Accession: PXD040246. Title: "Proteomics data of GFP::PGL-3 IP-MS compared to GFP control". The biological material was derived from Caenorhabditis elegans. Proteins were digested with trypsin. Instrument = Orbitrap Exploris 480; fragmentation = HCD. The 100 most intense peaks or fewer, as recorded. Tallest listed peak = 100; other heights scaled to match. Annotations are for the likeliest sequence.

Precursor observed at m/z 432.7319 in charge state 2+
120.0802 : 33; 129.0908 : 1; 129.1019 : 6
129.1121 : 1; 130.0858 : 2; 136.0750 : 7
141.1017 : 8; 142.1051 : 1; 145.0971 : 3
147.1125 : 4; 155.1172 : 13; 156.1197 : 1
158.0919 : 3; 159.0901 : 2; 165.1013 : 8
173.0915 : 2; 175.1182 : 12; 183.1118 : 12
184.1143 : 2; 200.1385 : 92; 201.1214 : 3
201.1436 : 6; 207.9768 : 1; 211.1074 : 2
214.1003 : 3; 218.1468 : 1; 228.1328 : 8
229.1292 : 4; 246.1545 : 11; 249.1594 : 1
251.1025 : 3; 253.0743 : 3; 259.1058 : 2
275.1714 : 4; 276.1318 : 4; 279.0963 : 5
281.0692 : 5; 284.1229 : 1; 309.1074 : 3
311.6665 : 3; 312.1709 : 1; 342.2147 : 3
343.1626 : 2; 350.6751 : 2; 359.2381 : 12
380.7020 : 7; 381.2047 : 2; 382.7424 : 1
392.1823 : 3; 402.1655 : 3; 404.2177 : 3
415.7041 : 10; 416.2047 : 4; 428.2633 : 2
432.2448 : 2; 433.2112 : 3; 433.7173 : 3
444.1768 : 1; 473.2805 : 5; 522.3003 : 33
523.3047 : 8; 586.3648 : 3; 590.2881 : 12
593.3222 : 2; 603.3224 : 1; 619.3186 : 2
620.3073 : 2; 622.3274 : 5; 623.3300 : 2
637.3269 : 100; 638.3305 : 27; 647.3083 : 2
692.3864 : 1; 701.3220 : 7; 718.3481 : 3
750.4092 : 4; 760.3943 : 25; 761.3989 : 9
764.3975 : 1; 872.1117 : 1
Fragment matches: 175.1182 = y1 +R, 246.1545 = y2 +A, 359.2381 = y3 +L, 522.3003 = y4 +Y, 637.3269 = y5 +D, 750.4092 = y6 +I, 228.1328 = b2 +NI, 343.1626 = b3 +D, 158.0919 = y1-NH3, 229.1292 = y2-NH3, 342.2147 = y3-NH3, 619.3186 = y5-H2O, 211.1074 = b2-NH3, 200.1385 = a2, 251.1025 = int(DY-CO), 279.0963 = int(DY), 392.1823 = int(IDY), 129.1121 = imm R, 136.0750 = imm Y, 201.1436 = a2 isotope, 523.3047 = y4 isotope, 638.3305 = y5 isotope
Sequences that fit:
1. NIDYLAR (0.99)
PTMs: none | Precursor error: -1.0 ppm | Backbone bonds with an ion: 6 of 6 | Source protein: Tudor domain-containing protein (CELE_F32E10.5, Q19971) | Location: 213-219 | Neutral mass: 863.449 Da